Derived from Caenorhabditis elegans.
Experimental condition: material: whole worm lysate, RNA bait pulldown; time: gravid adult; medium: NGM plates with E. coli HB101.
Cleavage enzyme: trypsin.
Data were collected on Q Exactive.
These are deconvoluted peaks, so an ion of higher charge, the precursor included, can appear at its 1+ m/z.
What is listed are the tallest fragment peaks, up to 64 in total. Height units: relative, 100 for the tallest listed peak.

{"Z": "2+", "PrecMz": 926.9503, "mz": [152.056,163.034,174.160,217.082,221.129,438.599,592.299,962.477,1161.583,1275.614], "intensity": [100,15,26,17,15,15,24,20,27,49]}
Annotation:
  1275.614 y11+
  1161.583 y10+
  592.299 y5+
  962.477 y8+
  217.082 b2+
Sequences that fit: {"SEITFNAQLEQSTEQK": "highly likely, 90%"}
Mods: none
Calculated mass: 1851.8850 Da
Backbone bonds with an ion: 5 of 15
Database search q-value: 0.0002